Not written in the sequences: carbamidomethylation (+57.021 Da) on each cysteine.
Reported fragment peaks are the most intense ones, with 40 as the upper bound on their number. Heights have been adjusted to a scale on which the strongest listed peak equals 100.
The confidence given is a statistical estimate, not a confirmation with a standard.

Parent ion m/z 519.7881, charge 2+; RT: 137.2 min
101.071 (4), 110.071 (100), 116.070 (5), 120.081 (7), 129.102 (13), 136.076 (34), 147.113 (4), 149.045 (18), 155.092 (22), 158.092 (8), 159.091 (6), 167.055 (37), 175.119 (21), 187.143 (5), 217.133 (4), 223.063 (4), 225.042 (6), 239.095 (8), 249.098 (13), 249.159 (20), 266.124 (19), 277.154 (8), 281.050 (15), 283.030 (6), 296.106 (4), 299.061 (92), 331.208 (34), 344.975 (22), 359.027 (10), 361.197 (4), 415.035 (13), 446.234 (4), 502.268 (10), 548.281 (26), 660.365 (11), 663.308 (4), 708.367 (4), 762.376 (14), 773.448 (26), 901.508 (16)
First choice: HQLTIDGVR
Match probability: 0.99
Next best: none found
Modified residues: none | Calculated monoisotopic mass: 1037.5618 Da | Mass error: -0.1 ppm | Explained intensity: 39% | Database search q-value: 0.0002 | Stretches of unproven order: T4-I5, G7-V8
Fragment assignments:
101.071 4 imm(Q)
110.071 100 imm(H)
116.070 5 none
120.081 7 none
129.102 13 none
136.076 34 none
147.113 4 none
149.045 18 none
155.092 22 none
158.092 8 y1-17
159.091 6 none
167.055 37 none
175.119 21 y1
187.143 5 none
217.133 4 none
223.063 4 none
225.042 6 none
239.095 8 none
249.098 13 b2-17
249.159 20 none
266.124 19 b2
277.154 8 none
281.050 15 none
283.030 6 none
296.106 4 none
299.061 92 none
331.208 34 y3
344.975 22 none
359.027 10 none
361.197 4 b3-18
415.035 13 none
446.234 4 y4
502.268 10 none
548.281 26 none
660.365 11 y6
663.308 4 none
708.367 4 b6
762.376 14 none
773.448 26 y7
901.508 16 y8

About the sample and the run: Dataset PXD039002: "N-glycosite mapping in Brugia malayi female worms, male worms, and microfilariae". Sample from Brugia malayi. The study maps N-linked glycosylation sites across the proteome of the filarial parasite Brugia malayi at three host stages: adult female worms, adult male worms and microfilariae. Tryptic peptides were deglycosylated with PNGase F in 18O water, either without enrichment (total) or after Fbs1-GYR enrichment of N-glycopeptides. Each stage sample was a pooled lysate analysed in technical triplicate. The sample: material: whole worms; time: adult male; treatment: PNGase F deglycosylation in 18O water; extract: total tryptic peptides (no enrichment). Enzyme: trypsin. Instrument = Q Exactive.